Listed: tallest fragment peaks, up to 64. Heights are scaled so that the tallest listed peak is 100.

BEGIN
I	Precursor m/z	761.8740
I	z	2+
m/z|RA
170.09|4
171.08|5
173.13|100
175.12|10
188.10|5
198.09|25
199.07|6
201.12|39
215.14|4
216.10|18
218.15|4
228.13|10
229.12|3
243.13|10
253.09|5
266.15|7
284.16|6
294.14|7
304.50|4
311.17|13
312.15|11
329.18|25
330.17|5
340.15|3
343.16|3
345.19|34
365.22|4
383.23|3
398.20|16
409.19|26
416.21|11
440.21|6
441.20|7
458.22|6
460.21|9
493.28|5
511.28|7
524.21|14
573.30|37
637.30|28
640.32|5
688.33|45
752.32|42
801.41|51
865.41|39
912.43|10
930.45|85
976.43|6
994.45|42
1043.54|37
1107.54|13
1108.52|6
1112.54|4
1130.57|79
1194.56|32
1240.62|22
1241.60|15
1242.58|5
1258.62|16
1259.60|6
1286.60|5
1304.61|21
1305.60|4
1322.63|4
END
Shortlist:
1. TVQSLEIDLDSM(ox)R, high, 99%
Formula: C62H107N17O25S | Calculated monoisotopic mass: 1521.7345 Da | Precursor error: -0.7 ppm | Bond coverage: 10 of 12 | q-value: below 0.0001 | Protein's organism: Homo sapiens
Peak labels: a2 at 173.13, y1 at 175.12, int. QS-CO at 188.10, int. QS-H2O at 198.09, b2 at 201.12, int. LE-CO at 215.14, int. QS at 216.10, int. VQ at 228.13, int. ID at 229.12, int. LE at 243.13, b3-H2O at 311.17, b3-NH3 at 312.15, b3 at 329.18, int. SLE at 330.17, y3-CH4SO at 345.19, b4-H2O at 398.20, y3 at 409.19, b4 at 416.21, int. QSLE at 458.22, y4-CH4SO at 460.21, y4 at 524.21, y5-CH4SO at 573.30, y5 at 637.30, b6-H2O at 640.32, y6-CH4SO at 688.33, y6 at 752.32, y7-CH4SO at 801.41, y7 at 865.41, y8-CH4SO at 930.45, y8-H2O at 976.43, y8 at 994.45, y9-CH4SO at 1043.54, y9 at 1107.54, y10-CH4SO at 1130.57, y10 at 1194.56, y11-CH4SO at 1258.62, y11-H2O at 1304.61, y11-NH3 at 1305.60, y11 at 1322.63

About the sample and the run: Sampled organism(s): Homo sapiens. Experimental condition: material: cells; extract: streptavidin pull-down of biotinylated proteins. Protease used: trypsin. Recorded on Q Exactive HF. Peaks come from MaxQuant's processed lists, in which most multiply charged fragments are given as 1+.